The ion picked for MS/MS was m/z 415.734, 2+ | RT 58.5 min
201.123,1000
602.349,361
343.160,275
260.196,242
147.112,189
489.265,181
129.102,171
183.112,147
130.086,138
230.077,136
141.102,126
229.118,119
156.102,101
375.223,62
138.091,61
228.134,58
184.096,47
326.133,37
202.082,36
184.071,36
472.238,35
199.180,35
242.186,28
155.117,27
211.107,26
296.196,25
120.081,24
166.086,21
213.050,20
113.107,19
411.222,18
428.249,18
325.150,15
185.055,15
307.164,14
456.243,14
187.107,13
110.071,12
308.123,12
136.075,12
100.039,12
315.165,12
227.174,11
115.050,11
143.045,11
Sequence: DLINDLK
Chance of being right: 0.95
PTMs: none; Monoisotopic mass: 829.4545 Da; Bonds covered: 5 of 6; Residues the ladder does not order: D1-L2
Assignments:
m/z 147.11: y1
m/z 260.20: y2
m/z 375.22: y3
m/z 489.27: y4
m/z 602.35: y5
m/z 229.12: b2
m/z 456.24: b4
m/z 129.10: y1-18
m/z 130.09: y1-17
m/z 242.19: y2-18
m/z 472.24: y4-17
m/z 211.11: b2-18
m/z 201.12: a2
m/z 428.25: a4
m/z 199.18: internal LI-28
m/z 202.08: internal ND-28
m/z 227.17: internal LI
m/z 228.13: internal IN
m/z 230.08: internal ND
m/z 343.16: internal IND

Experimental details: Sample organism: Brugia malayi. Conditions of this sample: material: microfilariae; time: microfilariae; treatment: PNGase F deglycosylation in 18O water; extract: total tryptic peptides (no enrichment). The protein sample was treated with trypsin for digestion. Run on Q Exactive, fragmented with HCD.